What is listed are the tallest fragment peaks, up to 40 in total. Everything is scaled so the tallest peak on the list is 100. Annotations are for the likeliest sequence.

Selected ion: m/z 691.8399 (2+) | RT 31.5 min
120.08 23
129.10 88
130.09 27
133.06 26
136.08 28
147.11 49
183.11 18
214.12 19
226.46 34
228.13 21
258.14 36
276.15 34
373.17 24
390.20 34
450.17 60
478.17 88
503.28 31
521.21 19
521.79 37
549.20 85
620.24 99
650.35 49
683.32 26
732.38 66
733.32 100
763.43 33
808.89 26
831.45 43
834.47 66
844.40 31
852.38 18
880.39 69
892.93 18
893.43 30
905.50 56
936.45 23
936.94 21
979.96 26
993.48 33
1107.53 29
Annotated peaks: Imm-F (120.08); y1-18 (129.10); y1-17 (130.09); y1 (147.11); int. LN (228.13); y2-18 (258.14); y2 (276.15); y3-17 (373.17); y3 (390.20); a5 (450.17); b5 (478.17); y4 (503.28); a6 (521.21); y9^2 (521.79); b6 (549.20); b7 (620.24); y5 (650.35); p-17^2 (683.32); b8 (733.32); y6 (763.43); y7 (834.47); b9 (880.39); y8 (905.50); b10 (993.48); b11 (1107.53)
Likeliest peptide: AN[-17.0265]GDHAAIFLNEK
Estimated confidence: 0.70
Next best: none
Neutral mass: 1381.665 Da

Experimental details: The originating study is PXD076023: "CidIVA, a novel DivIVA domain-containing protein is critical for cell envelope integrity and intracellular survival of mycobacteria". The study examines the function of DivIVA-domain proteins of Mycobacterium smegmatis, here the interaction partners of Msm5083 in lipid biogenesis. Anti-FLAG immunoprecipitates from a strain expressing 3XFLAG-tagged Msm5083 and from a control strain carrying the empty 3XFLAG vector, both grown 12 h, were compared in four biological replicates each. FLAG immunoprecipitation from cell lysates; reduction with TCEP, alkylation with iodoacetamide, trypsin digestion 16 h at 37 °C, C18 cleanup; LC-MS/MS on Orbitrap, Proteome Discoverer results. Conditions of this sample: organism: Mycobacterium smegmatis; material: cell lysate immunoprecipitate; treatment: anti-FLAG pull-down; time: 12 h growth. Proteolytic enzyme: trypsin. Fragmentation was carried out by HCD, with orbitrap as the instrument.